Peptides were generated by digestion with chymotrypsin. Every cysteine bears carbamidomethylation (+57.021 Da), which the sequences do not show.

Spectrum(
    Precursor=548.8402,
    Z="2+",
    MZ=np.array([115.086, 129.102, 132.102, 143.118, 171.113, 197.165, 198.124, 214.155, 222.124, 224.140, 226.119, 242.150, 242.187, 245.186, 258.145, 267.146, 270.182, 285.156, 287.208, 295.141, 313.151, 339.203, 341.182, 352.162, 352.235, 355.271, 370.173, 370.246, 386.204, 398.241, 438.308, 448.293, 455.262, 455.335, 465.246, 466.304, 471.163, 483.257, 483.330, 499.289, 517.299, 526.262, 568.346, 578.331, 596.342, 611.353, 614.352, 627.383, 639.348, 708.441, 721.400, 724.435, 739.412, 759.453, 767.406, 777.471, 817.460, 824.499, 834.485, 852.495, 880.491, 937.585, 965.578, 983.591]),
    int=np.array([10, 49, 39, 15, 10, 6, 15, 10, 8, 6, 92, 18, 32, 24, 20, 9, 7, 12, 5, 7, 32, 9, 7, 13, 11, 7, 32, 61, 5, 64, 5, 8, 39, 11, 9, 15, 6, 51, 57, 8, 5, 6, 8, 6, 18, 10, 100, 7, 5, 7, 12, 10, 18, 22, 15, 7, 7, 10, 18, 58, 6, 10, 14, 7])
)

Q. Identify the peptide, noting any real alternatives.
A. LKQLPQSGLL
P(correct): 99%
Other possibilities: none

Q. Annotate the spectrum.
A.
y6: 614.352
PQ internal: 226.119
b7++: 398.241
b3: 370.246
b8: 852.495
b4: 483.330
PQSGL internal: 483.257
y1: 132.102
PQS internal: 313.151
b2: 242.187
PQSG internal: 370.173
y2: 245.186
SGL internal: 258.145
b8-H2O: 834.485
QL internal: 242.150
y6-H2O: 596.342
GL-CO internal: 143.118
b4-NH3: 466.304
PQ-CO internal: 198.124
b9: 965.578
a4: 455.335
b3-H2O: 352.235
QL-CO internal: 214.155
a8: 824.499
GL internal: 171.113
a9: 937.585
QLP internal: 339.203
y5-H2O: 499.289
b6: 708.441
y9: 983.591
PQS-H2O internal: 295.141
y5: 517.299
QSGL internal: 386.204

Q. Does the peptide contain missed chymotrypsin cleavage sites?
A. No cut occurred after L1 and L9, so the count is 2.